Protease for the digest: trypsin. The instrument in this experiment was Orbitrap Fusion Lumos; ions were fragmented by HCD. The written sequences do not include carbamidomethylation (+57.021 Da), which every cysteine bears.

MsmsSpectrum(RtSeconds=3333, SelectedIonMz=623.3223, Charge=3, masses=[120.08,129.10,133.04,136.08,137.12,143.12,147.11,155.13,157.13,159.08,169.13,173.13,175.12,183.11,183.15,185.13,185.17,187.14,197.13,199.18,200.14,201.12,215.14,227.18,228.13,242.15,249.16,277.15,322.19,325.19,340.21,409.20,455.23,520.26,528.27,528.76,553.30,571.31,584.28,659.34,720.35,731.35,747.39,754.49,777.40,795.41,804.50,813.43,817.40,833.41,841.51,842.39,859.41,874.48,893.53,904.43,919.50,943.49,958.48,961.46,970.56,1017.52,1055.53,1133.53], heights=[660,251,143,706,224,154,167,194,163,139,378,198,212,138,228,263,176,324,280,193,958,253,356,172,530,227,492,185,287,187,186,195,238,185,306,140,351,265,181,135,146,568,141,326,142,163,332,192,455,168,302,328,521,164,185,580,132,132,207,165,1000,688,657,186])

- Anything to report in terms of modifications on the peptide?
  Affirmative: a heavy SILAC label on K17.

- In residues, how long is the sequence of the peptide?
  17 residues.

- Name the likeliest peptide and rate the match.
  LTVADALEPVQFEDGQK[Label:13C(6)15N(2)], 99%

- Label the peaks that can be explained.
  120.08 is F immonium, 1055.53 is y(9), 731.35 is y(6), 859.41 is y(7), 215.14 is b(2), 553.30 is b(6)-H2O, 842.39 is y(7)-NH3, 187.14 is a(2), 528.27 is y(9)++, 197.13 is b(2)-H2O, 571.31 is b(6), 455.23 is y(4), 137.12 is y(1)-H2O, 958.48 is y(8), 155.13 is y(1), 813.43 is b(8), 325.19 is int(PVQ), 340.21 is y(3), 584.28 is y(5)